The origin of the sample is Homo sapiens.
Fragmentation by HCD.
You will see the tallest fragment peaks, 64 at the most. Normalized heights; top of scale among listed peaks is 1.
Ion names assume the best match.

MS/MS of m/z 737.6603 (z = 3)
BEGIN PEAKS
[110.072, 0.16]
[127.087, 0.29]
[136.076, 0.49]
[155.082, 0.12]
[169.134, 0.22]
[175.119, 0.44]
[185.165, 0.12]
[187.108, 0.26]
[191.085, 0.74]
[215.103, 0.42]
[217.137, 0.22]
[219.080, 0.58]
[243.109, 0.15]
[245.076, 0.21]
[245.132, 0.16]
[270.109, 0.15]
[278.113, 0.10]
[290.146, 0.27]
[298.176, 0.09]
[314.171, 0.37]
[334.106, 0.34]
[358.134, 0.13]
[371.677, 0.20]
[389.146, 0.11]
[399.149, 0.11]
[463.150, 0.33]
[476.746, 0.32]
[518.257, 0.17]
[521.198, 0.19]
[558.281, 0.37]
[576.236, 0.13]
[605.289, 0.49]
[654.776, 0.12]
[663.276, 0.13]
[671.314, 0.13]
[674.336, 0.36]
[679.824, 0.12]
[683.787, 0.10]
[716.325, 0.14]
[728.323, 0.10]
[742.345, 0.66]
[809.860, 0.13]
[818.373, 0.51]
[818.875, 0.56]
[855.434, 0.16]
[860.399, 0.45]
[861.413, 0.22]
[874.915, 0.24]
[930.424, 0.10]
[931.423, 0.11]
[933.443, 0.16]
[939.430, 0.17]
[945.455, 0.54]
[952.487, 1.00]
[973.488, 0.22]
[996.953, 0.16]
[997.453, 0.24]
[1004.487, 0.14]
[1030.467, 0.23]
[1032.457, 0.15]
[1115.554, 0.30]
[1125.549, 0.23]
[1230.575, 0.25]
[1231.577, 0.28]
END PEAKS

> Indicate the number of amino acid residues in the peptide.
It has 18 residues.

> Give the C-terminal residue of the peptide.
Arginine, i.e. R.

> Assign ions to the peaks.
175.119 is y1, 290.146 is y2, 518.257 is y4, 605.289 is y5, 742.345 is y6, 371.677 is y6^2+, 855.434 is y7, 952.487 is y8, 476.746 is y8^2+, 1115.554 is y9, 558.281 is y9^2+, 1230.575 is y10, 679.824 is y11^2+, 818.373 is y13^2+, 874.915 is y14^2+, 939.430 is y15^2+, 996.953 is y16^2+, 219.080 is b2, 334.106 is b3, 463.150 is b4, 576.236 is b5, 671.314 is y11-NH3^2+, 728.323 is y12-NH3^2+, 809.860 is y13-NH3^2+, 930.424 is y15-H2O^2+, 155.082 is b2-CH4SO, 270.109 is b3-CH4SO, 399.149 is b4-CH4SO, 191.085 is a2, 716.325 is prec-CH4SO^3+, 187.108 is int SV, 243.109 is int NQ, 245.076 is int DE, 278.113 is int YN, 358.134 is int NQD, 521.198 is int YNQD, 110.072 is imm H, 136.076 is imm Y, 818.875 is y13^2+ M+1, 997.453 is y16^2+ M+1, 1231.577 is y10 M+1

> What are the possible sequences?
  M[Oxidation]ADELYNQDYPIHSVEDR (prob. 99%)

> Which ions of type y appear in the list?
y1, y2, y4, y5, y6, y7, y8, y9, y10, y11, y13, y14, y15 and y16.